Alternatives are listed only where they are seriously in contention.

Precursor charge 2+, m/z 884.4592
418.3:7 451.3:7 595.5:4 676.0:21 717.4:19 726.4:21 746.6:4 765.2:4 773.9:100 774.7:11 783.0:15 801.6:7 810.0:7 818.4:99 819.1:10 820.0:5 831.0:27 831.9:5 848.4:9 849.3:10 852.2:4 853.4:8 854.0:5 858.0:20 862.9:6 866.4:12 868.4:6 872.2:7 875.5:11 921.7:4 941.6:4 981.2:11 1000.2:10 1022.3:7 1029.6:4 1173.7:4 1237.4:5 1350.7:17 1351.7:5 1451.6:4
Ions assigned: 418.3: y4; 746.6: y7; 875.5: parent-H2O^2; 1350.7: b9; 1351.7: b9+i; 1451.6: b10
Hits:
* (tmtpro)-SELEC(cam)VTNITLAN: 90%
Molecular formula: C68[13C]7H127N17[15N]2O27S
Mass error: -0.4 ppm
Matched intensity: 9%
Bond coverage: 3 of 12
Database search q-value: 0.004
Source protein: Actin-binding protein WASF2 (WASF2, Q9Y6W5)
Protein positions: 23-35
Measured neutral mass: 1766.904 Da
Residues the ladder does not order: S1-V6, T7-I9, L11-N13

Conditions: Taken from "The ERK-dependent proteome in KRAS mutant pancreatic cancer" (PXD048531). Sample species: Homo sapiens. Conditions of this sample: material: cultured cells; health: pancreatic ductal adenocarcinoma (KRAS mutant); extract: total peptides (global proteome); multiplexed conditions: SCH772984 1 uM vs vehicle (DMSO), 1 h and 24 h; fraction: 16. enzyme=trypsin. Spectra were acquired by CID fragmentation; the instrument was Orbitrap Fusion Lumos. Fragment m/z values are accurate only to about 0.5.